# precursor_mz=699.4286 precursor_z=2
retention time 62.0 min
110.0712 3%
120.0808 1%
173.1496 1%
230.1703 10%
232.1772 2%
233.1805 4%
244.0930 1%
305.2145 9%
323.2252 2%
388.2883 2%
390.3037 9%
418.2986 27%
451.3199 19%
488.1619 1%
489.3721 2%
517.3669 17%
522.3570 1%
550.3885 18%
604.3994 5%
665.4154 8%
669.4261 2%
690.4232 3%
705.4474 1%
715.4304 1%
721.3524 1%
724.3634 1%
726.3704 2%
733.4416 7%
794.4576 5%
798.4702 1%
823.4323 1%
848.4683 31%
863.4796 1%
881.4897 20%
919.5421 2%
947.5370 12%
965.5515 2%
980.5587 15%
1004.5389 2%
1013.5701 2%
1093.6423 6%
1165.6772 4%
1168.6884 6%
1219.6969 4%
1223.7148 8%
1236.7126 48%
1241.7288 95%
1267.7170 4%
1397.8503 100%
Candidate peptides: {"[+304.2071]-LVSEDVK[+304.2071]": "99%"}
Modifications: a TMTpro tag on the N-terminus and a TMTpro tag on K7
Elemental formula: C50[13C]14H110N10[15N]4O19
Precursor error: +0.3 ppm
Explained intensity: 59%
Bonds covered: 6 of 6
Organism: Rattus norvegicus
Measured neutral mass: 1396.843 Da
Labelled peaks: 451.3199 y1 | 550.3885 y2 | 665.4154 y3 | 794.4576 y4 | 881.4897 y5 | 980.5587 y6 | 418.2986 b1 | 517.3669 b2 | 604.3994 b3 | 733.4416 b4 | 848.4683 b5 | 947.5370 b6 | 863.4796 y5-H2O | 715.4304 b4-H2O | 390.3037 a1 | 489.3721 a2 | 705.4474 a4 | 919.5421 a6 | 690.4232 precursor-H2O++ | 1397.8503 precursor | 305.2145 intact tag

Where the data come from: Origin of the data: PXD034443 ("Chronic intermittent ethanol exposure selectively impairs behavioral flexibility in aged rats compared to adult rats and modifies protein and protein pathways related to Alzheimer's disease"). The sample is from Rattus norvegicus. Conditions of this sample: material: hippocampus; time: young adult (8 weeks old at start); tmt mix: ethanol gavage and water gavage rats; fraction: 2. Digestion protease: trypsin. Mass spectrometer used: Q Exactive HF.